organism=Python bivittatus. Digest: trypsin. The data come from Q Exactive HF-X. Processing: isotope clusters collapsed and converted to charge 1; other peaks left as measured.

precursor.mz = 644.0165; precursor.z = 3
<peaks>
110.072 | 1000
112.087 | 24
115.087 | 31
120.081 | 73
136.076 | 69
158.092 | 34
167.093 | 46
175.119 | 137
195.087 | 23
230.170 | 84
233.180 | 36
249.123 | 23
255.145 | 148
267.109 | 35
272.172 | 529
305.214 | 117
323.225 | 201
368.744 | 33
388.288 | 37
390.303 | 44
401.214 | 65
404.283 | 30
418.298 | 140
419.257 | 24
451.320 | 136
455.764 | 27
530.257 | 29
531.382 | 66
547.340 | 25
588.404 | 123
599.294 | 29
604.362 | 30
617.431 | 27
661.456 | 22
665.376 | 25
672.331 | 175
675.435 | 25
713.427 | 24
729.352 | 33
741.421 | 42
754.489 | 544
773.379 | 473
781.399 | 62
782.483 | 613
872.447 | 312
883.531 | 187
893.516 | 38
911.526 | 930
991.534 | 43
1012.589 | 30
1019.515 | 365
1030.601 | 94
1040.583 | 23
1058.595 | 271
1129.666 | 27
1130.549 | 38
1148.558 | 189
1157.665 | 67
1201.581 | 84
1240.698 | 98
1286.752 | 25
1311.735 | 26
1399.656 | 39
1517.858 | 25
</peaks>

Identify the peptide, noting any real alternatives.
(tmtpro)-LLGGHEFVTAAEEPR [near certain, 99%]

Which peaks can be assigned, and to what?
Imm-H 110.072, Imm-R-NH3 112.087, Imm-F 120.081, y1-NH3+ 158.092, internal-GH-CO 167.093, y1+ 175.119, internal-GH 195.087, y2-NH3+ 255.145, internal-HE 267.109, y2+ 272.172, tag ion 305.214, a1+ 390.303, y3+ 401.214, b1+ 418.298, y4+ 530.257, b2+ 531.382, b3+ 588.404, b10++ 665.376, y6+ 672.331, a5+ 754.489, y7+ 773.379, b5+ 782.483, y8+ 872.447, a6+ 883.531, b6-H2O+ 893.516, b6+ 911.526, y9+ 1019.515, a7+ 1030.601, b7-H2O+ 1040.583, b7+ 1058.595, a8+ 1129.666, y10-H2O+ 1130.549, y10+ 1148.558, b8+ 1157.665, b9-H2O+ 1240.698, b10-H2O+ 1311.735, y13+ 1399.656

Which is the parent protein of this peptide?
Vacuolar protein sorting-associated protein 33B (VPS33B, A0A9F5N2Q1), residues 465 to 479.

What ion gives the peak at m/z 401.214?
You are looking at y3+ at m/z 401.214, which corresponds to the last 3 residues (EPR), charge 1+.

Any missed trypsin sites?
Missed cleavages: none.

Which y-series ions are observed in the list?
y1, y2, y3, y4, y6, y7, y8, y9, y10 and y13.